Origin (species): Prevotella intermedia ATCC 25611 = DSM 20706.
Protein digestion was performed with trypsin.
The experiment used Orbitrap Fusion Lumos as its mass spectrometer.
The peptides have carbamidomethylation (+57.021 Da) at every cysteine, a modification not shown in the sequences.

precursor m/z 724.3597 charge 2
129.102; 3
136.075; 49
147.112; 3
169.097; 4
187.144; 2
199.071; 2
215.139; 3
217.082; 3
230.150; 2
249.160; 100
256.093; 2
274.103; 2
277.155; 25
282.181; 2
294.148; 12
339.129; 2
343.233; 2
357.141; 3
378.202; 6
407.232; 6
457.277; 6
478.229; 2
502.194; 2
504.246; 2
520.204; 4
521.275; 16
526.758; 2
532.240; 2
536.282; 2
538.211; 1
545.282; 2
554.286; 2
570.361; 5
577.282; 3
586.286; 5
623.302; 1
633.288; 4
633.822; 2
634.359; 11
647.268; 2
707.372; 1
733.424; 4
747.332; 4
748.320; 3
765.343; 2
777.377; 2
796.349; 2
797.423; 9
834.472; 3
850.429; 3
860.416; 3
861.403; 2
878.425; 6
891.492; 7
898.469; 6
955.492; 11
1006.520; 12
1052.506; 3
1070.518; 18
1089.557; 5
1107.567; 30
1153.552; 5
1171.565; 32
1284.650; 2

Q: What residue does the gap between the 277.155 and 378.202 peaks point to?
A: Delta = 101.047; match: threonine (T) (residue mass 101.048).

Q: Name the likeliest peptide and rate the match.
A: {"YITN(deam)GTYLNIM(ox)K": "99%"}

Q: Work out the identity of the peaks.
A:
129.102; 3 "y1-H2O"
136.075; 49 "immonium Y"
147.112; 3 "y1"
169.097; 4 "?"
187.144; 2 "internal IT-CO"
199.071; 2 "internal TN(deam)-H2O"
215.139; 3 "internal IT"
217.082; 3 "internal TN(deam)"
230.150; 2 "y2-CH4SO"
249.160; 100 "a2"
256.093; 2 "internal TN(deam)G-H2O"
274.103; 2 "internal TN(deam)G"
277.155; 25 "b2"
282.181; 2 "?"
294.148; 12 "y2"
339.129; 2 "?"
343.233; 2 "y3-CH4SO"
357.141; 3 "?"
378.202; 6 "b3"
407.232; 6 "y3"
457.277; 6 "y4-CH4SO"
478.229; 2 "?"
502.194; 2 "?"
504.246; 2 "y4-NH3"
520.204; 4 "?"
521.275; 16 "y4"
526.758; 2 "y9-H2O^2+"
532.240; 2 "b5-H2O"
536.282; 2 "?"
538.211; 1 "?"
545.282; 2 "?"
554.286; 2 "y10-CH4SO^2+"
570.361; 5 "y5-CH4SO"
577.282; 3 "y10-H2O^2+"
586.286; 5 "y10^2+"
623.302; 1 "?"
633.288; 4 "b6-H2O"
633.822; 2 "y11-H2O^2+"
634.359; 11 "y5"
647.268; 2 "?"
707.372; 1 "?"
733.424; 4 "y6-CH4SO"
747.332; 4 "?"
748.320; 3 "?"
765.343; 2 "?"
777.377; 2 "?"
796.349; 2 "b7-H2O"
797.423; 9 "y6"
834.472; 3 "y7-CH4SO"
850.429; 3 "?"
860.416; 3 "?"
861.403; 2 "?"
878.425; 6 "?"
891.492; 7 "y8-CH4SO"
898.469; 6 "y7"
955.492; 11 "y8"
1006.520; 12 "y9-CH4SO"
1052.506; 3 "y9-H2O"
1070.518; 18 "y9"
1089.557; 5 "?"
1107.567; 30 "y10-CH4SO"
1153.552; 5 "y10-H2O"
1171.565; 32 "y10"
1284.650; 2 "y11"

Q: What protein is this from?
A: Acyl-CoA dehydrogenase (CUC04_00660, A0A2G9IE82), residues 450 to 461 (other genes whose proteins hold it: 11).

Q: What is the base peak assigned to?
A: m/z 249.160 represents a2, namely the first 2 residues (YI), charge 1+, minus CO.

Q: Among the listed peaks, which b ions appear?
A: b2 and b3.

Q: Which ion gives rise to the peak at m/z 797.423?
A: The ion y6 accounts for m/z 797.423: the last 6 residues (YLNIMK), charge 1+.